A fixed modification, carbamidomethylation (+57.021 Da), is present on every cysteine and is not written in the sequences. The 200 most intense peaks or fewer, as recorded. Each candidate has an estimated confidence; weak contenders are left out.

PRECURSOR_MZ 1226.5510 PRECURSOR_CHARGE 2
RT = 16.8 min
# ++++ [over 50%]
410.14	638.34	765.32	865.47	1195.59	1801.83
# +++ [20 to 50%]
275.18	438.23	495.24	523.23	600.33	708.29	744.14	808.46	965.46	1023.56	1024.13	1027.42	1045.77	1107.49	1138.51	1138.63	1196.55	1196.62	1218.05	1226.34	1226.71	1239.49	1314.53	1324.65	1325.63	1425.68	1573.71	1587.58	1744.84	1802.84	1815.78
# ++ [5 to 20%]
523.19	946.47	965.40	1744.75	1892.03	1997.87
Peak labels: 410.14 [b(3)] | 438.23 [y(4)] | 523.23 [b(4)] | 638.34 [y(6)] | 708.29 [b(6)] | 765.32 [b(7)] | 808.46 [y(8)] | 865.47 [y(9)] | 965.46 [y(20)^2+] | 1023.56 [y(11)] | 1027.42 [b(9)] | 1195.59 [y(13)] | 1218.05 [prec-NH3^2+] | 1239.49 [b(11)-H2O] | 1314.53 [b(12)] | 1324.65 [y(14)] | 1425.68 [y(15)] | 1801.83 [y(19)] | 1802.84 [y(19) iso1] | 1997.87 [b(20)-NH3]
ID: DFM[Oxidation]IQGGDFTEGN[Deamidated]GTGGISIYGAK
Est. probability: 98%
PTMs: oxidation on M3 and deamidation on N13 | Matched intensity: 62% | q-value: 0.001 | Observed mass: 2451.087 Da

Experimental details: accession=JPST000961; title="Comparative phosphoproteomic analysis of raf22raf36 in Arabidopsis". Biological source: Arabidopsis thaliana. Protein cleavage by trypsin. Recorded on TripleTOF 5600.